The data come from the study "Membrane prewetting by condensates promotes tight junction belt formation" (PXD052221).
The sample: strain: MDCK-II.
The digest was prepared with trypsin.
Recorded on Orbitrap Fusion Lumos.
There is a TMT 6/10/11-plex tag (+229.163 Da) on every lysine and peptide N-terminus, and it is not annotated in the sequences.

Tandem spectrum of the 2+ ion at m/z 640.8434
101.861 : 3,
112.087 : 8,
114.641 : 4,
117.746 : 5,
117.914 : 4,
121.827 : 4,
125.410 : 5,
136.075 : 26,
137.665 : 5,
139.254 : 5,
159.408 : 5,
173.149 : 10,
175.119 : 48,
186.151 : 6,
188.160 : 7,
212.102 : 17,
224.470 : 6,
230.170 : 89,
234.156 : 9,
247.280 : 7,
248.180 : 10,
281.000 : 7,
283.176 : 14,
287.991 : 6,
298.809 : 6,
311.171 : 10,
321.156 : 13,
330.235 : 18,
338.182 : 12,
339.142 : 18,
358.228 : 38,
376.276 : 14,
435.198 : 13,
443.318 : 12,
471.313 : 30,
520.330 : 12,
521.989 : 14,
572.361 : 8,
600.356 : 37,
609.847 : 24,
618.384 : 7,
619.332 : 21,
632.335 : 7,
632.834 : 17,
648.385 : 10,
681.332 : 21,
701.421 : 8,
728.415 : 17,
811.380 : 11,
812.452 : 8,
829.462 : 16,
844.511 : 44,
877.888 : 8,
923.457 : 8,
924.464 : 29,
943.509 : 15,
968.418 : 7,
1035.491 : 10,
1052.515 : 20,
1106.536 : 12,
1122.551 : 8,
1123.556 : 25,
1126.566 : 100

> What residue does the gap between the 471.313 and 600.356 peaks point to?
Taking the difference yields 129.043, in agreement with glutamate (E), residue mass 129.043.

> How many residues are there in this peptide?
8 residues long.

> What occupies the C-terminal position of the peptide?
Arginine, written R.

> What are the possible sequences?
{"QLEQTNYR": "almost certain"}

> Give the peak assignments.
230.170 tag ion, 175.119 y(1), 358.228 b(1), 600.356 b(3), 471.313 b(2), 136.075 immonium Y, 681.332 y(5), 330.235 a(1), 728.415 b(4), 829.462 b(5), 943.509 b(6), 435.198 y(3)-NH3, 321.156 y(2)-NH3, 443.318 a(2), 338.182 y(2), 572.361 a(3), 112.087 immonium R-NH3, 923.457 y(7), 632.335 precursor-NH3++

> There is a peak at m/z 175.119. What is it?
The ion observed at m/z 175.119 is y(1). It represents the last residue (R), charge 1+.

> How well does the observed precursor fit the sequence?
With a calculated m/z of 640.8435, the error comes to -0.1 ppm.

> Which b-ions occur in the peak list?
b1, b2, b3, b4, b5 and b6.

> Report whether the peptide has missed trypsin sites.
It has none.